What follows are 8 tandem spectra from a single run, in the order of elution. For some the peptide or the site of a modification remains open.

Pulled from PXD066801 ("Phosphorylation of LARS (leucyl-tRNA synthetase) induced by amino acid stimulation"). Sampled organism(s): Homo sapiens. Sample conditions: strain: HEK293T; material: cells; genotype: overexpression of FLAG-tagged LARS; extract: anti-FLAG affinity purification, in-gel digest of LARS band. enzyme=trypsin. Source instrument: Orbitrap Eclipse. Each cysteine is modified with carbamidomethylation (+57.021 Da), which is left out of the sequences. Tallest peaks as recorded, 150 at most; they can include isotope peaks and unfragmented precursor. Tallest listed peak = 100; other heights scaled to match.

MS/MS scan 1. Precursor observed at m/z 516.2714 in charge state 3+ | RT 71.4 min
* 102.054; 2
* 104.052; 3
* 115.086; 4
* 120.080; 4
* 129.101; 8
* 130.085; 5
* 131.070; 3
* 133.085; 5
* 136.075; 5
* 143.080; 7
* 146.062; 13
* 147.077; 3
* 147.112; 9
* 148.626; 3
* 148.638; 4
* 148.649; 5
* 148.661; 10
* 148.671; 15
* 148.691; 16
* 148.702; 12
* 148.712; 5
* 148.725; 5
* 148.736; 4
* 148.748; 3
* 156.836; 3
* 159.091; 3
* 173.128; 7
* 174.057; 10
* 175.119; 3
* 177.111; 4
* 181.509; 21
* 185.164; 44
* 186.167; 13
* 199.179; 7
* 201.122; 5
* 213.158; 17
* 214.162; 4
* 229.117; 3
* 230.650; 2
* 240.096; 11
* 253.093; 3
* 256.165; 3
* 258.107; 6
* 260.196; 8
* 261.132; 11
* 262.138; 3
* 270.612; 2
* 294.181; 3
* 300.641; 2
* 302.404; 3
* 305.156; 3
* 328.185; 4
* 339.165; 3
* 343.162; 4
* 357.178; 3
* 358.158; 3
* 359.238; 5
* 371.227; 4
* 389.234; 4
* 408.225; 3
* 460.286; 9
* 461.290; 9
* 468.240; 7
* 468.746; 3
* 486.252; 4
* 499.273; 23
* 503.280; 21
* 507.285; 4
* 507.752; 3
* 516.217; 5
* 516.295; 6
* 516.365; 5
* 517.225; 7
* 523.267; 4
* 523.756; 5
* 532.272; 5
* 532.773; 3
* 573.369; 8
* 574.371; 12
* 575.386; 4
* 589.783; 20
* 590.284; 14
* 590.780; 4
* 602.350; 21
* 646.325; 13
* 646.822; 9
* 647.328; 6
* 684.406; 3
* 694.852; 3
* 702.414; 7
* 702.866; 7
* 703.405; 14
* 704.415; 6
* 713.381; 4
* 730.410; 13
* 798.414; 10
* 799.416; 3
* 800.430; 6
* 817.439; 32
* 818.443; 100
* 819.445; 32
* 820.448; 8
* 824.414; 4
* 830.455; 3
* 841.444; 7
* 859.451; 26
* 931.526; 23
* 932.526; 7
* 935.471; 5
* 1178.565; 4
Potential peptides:
- AALLN[Deamidated]QHYQVNFK: 0.95
Precursor mass error: -1.0 ppm
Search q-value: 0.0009
Fragment assignments:
589.78: y9++
590.28: y9++ 13C
646.33: y10++
798.41: y6
646.82: y10++ 13C
147.11: y1
129.10: y1-H2O
702.87: y11++
468.24: y7++
143.08: b2
647.33: y10++ 13C2
523.76: y8-NH3++
532.27: y8++
130.09: y1-NH3
136.08: imm(Y)
935.47: y7
1178.57: y9
115.09: a2
590.78: y9++ 13C2
120.08: imm(F)
532.77: y8++ 13C
408.23: y3
256.17: b3
294.18: y2
799.42: y6 13C
468.75: y7++ 13C

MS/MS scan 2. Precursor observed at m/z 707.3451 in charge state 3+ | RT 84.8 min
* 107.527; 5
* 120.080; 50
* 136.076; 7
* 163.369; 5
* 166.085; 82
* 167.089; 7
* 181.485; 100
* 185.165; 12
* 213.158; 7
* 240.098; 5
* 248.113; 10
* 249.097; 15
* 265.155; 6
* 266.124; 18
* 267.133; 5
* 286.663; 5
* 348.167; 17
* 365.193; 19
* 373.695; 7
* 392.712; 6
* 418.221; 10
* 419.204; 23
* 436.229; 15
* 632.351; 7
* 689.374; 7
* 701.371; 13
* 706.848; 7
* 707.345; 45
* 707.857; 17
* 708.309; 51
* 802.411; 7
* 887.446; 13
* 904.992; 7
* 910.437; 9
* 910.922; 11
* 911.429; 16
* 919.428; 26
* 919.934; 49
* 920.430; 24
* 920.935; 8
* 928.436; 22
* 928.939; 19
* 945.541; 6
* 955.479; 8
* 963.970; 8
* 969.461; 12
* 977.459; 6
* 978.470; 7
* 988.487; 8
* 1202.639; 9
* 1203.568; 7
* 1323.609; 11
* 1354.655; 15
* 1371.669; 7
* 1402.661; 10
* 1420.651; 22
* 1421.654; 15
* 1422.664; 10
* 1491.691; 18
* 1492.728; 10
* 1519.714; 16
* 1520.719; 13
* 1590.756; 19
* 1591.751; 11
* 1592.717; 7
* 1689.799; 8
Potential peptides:
- QHVAPVTSVEWHPQDSGVF: 0.90
Precursor mass error: +0.6 ppm
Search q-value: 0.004
Specificity: one end was not made by the enzyme
Fragment assignments:
166.09: y1
120.08: imm(F)
919.93: b17-NH3++
707.35: precursor+++
919.43: b17-H2O++
920.43: b17-NH3++ 13C
419.20: b4-NH3
928.44: b17++
365.19: b3
928.94: b17++ 13C
266.12: b2
348.17: b3-NH3
436.23: b4
1354.66: b12-NH3
249.10: b2-NH3
969.46: b18-NH3++
418.22: b4-H2O
248.11: b2-H2O
920.94: b17-NH3++ 13C2
167.09: y1 13C
802.41: b8-H2O
1371.67: b12
632.35: b6
265.16: y2

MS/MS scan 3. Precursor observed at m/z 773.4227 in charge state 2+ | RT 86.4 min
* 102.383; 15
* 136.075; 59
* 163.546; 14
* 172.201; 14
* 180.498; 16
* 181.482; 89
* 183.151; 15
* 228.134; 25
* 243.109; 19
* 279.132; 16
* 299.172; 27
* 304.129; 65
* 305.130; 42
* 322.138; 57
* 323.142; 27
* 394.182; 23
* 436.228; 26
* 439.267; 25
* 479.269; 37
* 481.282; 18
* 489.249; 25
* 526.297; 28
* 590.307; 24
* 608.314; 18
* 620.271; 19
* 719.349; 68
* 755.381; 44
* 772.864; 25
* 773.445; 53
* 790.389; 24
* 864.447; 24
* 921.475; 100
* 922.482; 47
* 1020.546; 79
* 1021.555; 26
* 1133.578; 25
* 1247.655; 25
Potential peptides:
- VAQNLVGPDNVHVAL: 0.90
Precursor mass error: -0.2 ppm
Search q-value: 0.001
Specificity: one end was not made by the enzyme
Fragment assignments:
921.48: y9
1020.55: y10
922.48: y9 13C
526.30: b5
299.17: b3
1021.56: y10 13C
439.27: y4
1247.66: y12
864.45: y8

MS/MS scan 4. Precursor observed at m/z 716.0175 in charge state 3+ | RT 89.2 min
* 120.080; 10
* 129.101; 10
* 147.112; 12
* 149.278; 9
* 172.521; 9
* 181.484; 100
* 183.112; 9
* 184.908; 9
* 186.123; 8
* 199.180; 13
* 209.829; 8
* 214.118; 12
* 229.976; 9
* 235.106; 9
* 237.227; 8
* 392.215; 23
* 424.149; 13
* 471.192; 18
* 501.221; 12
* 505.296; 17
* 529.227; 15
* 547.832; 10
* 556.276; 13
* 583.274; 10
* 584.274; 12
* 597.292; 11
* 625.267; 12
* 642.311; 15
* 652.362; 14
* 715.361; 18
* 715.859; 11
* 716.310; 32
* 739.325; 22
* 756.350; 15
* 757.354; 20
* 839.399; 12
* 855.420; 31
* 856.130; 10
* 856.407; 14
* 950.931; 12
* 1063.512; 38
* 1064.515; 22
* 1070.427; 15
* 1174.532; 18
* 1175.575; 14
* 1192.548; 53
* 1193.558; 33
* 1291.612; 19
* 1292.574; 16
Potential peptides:
- LGEDNINVVEGN[Ammonia-loss]EQFISASK: 0.40
- LGEDNINVVEGNEQ[Ammonia-loss]FISASK: 0.30
- other: 0.30
Fragment assignments for the leading candidate:
1192.55: y11
1063.51: y10
1193.56: y11 13C
855.42: b8
392.22: y4
739.33: b7-NH3
1064.52: y10 13C
1291.61: y12
1174.53: y11-H2O
505.30: y5
756.35: b7
529.23: b5
642.31: b6
652.36: y6
147.11: y1
214.12: int NV
129.10: y1-H2O
120.08: imm(F)
186.12: int NV-CO

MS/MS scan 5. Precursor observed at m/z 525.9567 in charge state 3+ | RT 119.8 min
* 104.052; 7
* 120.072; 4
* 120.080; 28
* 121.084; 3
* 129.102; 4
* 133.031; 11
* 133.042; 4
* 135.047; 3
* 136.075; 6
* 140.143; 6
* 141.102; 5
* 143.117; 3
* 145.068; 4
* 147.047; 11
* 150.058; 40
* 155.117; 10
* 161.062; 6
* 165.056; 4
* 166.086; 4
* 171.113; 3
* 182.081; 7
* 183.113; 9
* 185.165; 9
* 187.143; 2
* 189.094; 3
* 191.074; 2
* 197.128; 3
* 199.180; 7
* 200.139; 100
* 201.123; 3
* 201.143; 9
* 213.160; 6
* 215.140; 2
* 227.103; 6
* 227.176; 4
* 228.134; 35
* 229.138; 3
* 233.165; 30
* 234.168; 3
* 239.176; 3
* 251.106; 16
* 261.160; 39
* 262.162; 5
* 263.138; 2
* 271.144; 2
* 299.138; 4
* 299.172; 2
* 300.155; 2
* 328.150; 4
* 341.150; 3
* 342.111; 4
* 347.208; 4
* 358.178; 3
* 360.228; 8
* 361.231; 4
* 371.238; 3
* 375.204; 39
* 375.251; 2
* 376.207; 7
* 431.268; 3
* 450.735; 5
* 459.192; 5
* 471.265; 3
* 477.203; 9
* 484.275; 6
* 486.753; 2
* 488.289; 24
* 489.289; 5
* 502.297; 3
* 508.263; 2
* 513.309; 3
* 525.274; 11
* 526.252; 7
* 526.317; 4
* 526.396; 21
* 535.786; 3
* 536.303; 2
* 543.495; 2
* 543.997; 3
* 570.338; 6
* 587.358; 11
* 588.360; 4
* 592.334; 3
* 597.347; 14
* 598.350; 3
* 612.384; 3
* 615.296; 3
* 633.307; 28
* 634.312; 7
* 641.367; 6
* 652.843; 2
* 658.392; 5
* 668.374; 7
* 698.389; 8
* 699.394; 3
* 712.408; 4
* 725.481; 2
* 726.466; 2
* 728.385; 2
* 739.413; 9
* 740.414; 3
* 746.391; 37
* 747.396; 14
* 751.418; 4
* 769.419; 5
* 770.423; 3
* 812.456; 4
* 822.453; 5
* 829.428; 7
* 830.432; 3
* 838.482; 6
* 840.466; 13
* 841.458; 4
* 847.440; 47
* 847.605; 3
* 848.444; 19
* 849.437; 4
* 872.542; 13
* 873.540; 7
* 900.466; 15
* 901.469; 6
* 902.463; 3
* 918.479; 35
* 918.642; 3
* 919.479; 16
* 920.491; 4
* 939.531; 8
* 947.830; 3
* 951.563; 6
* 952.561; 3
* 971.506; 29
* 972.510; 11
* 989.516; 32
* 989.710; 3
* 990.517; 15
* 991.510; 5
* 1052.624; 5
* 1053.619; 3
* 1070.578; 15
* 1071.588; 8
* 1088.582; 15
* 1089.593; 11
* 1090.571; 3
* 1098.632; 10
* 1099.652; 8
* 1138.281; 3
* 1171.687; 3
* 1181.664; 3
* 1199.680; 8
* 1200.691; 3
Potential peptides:
- NIFLVAATLRPETM: 0.99
Precursor mass error: -0.5 ppm
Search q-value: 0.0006
Specificity: one end was not made by the enzyme
Fragment assignments:
200.14: a2
847.44: y7
150.06: y1
375.20: b3
261.16: int IF
746.39: y6
228.13: b2
918.48: y8
989.52: y9
233.17: int IF-CO
971.51: y9-H2O
120.08: imm(F)
633.31: y5
488.29: b4
848.44: y7 13C
919.48: y8 13C
251.11: y2
990.52: y9 13C
900.47: y8-H2O
1070.58: y10-H2O
1088.58: y10
747.40: y6 13C
972.51: y9-H2O 13C
1089.59: y10 13C
587.36: b5
185.17: int LV-CO
477.20: y4
201.14: a2 13C
1071.59: y10-H2O 13C
1099.65: b10
360.23: int FLV
376.21: b3 13C
829.43: y7-H2O
104.05: imm(M)
634.31: y5 13C
227.10: int PE
901.47: y8-H2O 13C
570.34: b5-NH3
641.37: b6-NH3
213.16: int LV
459.19: y4-H2O
489.29: b4 13C
658.39: b6
262.16: int IF 13C
450.74: y8-H2O++
920.49: y8 13C2
328.15: int PET
361.23: int FLV 13C
347.21: a3
812.46: b8-H2O
712.41: b7-NH3
588.36: b5 13C
234.17: int IF-CO 13C
535.79: y10-H2O++
592.33: y11-H2O++
121.08: imm(F) 13C
197.13: int TL-H2O
471.27: b4-NH3
143.12: int VA-CO
358.18: b3-NH3
615.30: y5-H2O
830.43: y7-H2O 13C
371.24: int TLR
171.11: int VA
229.14: b2 13C
431.27: int FLVA
215.14: int TL
728.39: y6-H2O
187.14: int TL-CO
486.75: y9-NH3++

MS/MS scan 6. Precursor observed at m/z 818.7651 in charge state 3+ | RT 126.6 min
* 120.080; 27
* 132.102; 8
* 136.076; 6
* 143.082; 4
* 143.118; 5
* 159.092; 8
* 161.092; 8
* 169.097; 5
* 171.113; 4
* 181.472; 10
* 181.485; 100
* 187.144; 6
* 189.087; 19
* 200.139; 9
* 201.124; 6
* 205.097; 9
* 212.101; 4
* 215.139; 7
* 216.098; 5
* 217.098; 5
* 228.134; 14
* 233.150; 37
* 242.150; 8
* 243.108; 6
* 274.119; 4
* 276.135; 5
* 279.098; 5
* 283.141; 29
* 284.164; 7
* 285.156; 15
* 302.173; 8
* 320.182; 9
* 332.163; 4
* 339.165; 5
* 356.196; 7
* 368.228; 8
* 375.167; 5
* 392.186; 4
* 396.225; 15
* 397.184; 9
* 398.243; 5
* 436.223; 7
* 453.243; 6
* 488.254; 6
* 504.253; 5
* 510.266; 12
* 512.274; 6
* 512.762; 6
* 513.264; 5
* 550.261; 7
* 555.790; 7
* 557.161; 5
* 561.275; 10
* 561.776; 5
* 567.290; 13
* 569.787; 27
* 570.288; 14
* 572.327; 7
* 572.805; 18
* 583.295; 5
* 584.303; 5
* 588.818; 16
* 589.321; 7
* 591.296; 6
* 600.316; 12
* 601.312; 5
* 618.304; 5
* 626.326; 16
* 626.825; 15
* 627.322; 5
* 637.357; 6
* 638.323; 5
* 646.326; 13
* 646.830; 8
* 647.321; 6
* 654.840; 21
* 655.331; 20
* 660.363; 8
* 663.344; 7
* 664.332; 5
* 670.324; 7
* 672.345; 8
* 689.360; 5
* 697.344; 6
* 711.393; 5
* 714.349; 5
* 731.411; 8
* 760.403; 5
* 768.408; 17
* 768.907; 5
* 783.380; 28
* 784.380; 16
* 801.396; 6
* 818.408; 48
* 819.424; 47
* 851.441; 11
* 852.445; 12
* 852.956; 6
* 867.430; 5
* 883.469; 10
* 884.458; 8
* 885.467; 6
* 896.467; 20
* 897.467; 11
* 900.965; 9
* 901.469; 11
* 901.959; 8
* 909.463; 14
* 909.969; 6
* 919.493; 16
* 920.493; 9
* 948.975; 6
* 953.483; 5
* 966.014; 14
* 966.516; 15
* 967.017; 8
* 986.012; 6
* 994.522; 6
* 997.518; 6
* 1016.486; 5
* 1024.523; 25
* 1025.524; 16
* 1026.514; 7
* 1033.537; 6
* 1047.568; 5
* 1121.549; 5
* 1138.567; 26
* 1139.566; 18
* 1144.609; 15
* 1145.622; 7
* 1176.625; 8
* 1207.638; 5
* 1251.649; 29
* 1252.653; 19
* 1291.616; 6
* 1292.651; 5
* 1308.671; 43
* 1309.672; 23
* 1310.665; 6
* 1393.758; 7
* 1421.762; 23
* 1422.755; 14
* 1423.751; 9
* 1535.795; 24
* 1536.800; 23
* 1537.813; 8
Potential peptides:
- FQEHLQLQNLGINPANIGFSTL: 0.99
Precursor mass error: +1.3 ppm
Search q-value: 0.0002
Specificity: one end was not made by the enzyme
Fragment assignments:
1308.67: b11
233.15: y2
283.14: int NPA
1251.65: b10
783.38: b6
569.79: b9++
120.08: imm(F)
1138.57: b9
1024.52: b8
1535.80: b13
1536.80: b13 13C
1309.67: b11 13C
1421.76: b12
654.84: b11++
896.47: b7
189.09: int ST
1252.65: b10 13C
1139.57: b9 13C
768.41: b13++
784.38: b6 13C
1025.52: b8 13C
919.49: y9
626.33: b10++
396.23: int INPA
966.52: b17++ 13C
285.16: int NLG
626.83: b10++ 13C
228.13: int NL
966.01: b17++
1422.76: b12 13C
570.29: b9++ 13C
909.46: b16++
646.33: b11-NH3++
852.45: b15++
600.32: int PANIGF
897.47: b7 13C
901.47: y9-H2O
561.28: b9-NH3++
320.18: y3
200.14: int NL-CO
920.49: y9 13C
1423.75: b12 13C2
397.18: int NPAN
205.10: int GF
900.97: b16-NH3++
242.15: int LQ
132.10: y1
967.02: b17++ 13C2
646.83: b11-NH3++ 13C
1537.81: b13 13C2
302.17: y3-H2O
161.09: int ST-CO
1393.76: a12
356.20: int LQN
215.14: y2-H2O
909.97: b16++ 13C
512.76: b8++
1310.67: b11 13C2
1033.54: y10
637.36: y6
243.11: int QN
994.52: b18++
986.01: b18-NH3++
453.24: int PANIG
561.78: b9-NH3++ 13C
1121.55: b9-NH3
513.26: b8++ 13C
276.14: b2
768.91: b13++ 13C
169.10: int PA
627.32: b10++ 13C2
504.25: b8-NH3++
398.24: int NLGI
143.12: int LG-CO
171.11: int LG

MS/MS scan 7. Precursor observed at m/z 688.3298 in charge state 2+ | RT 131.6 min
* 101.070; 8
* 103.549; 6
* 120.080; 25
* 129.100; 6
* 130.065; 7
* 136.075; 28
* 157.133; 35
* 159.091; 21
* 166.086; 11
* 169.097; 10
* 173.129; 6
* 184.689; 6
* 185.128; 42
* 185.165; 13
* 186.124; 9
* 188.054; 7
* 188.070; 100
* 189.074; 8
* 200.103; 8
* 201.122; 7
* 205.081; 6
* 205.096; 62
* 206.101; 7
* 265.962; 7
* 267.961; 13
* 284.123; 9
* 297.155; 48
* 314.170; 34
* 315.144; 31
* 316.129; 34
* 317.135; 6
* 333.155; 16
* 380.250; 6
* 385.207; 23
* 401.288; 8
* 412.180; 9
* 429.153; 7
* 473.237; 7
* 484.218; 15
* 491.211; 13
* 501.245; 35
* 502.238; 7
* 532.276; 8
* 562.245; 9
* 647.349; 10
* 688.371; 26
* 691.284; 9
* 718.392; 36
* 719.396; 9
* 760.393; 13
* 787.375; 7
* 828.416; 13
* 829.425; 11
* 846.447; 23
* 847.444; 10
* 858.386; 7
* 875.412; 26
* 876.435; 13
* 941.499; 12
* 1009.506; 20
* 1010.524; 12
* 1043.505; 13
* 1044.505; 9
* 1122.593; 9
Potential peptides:
- ALEAFDLDPAQW: 0.99
Precursor mass error: -0.4 ppm
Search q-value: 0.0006
Specificity: one end was not made by the enzyme
Fragment assignments:
205.10: y1
297.16: int PAQ
185.13: b2
501.25: y4
157.13: a2
314.17: b3
316.13: y2-NH3
315.14: y2-H2O
875.41: b8
120.08: imm(F)
385.21: b4
159.09: imm(W)
333.16: y2
484.22: y4-NH3
760.39: b7
491.21: int FDLD
1043.51: b10
169.10: int PA
412.18: int DPAQ
284.12: int DPA
1044.51: b10 13C
200.10: int AQ
101.07: imm(Q)
532.28: b5
206.10: y1 13C
317.14: y2-NH3 13C

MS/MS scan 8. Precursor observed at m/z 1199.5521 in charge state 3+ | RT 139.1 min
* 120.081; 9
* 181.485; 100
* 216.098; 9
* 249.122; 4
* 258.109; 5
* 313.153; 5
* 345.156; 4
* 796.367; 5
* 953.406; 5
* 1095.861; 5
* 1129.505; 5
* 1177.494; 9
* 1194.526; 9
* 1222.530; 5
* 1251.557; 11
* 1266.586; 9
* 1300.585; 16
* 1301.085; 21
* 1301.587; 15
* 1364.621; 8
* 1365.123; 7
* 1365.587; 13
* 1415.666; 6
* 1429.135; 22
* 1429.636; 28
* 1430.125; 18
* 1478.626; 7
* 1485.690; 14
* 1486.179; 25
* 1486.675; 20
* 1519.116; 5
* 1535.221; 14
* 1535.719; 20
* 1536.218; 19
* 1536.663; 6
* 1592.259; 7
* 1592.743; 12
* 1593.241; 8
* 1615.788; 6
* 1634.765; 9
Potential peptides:
- GGEQEEERFDGMLLAMAQQHEGGVQELVNTFF: 0.90
Precursor mass error: -0.1 ppm
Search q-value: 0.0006
Specificity: one end was not made by the enzyme
Fragment assignments:
1429.64: b26++ 13C
1429.14: b26++
1301.09: b24++ 13C
1535.72: b28++ 13C
1536.22: b28++ 13C2
1300.59: b24++
1301.59: b24++ 13C2
1485.69: b27++
1535.22: b28++
120.08: imm(F)
1177.49: b10
216.10: a3
1364.62: b25++
1592.26: b29++
1365.12: b25++ 13C
1478.63: b13
1222.53: b22++
1129.51: b20++
313.15: y2
796.37: b14++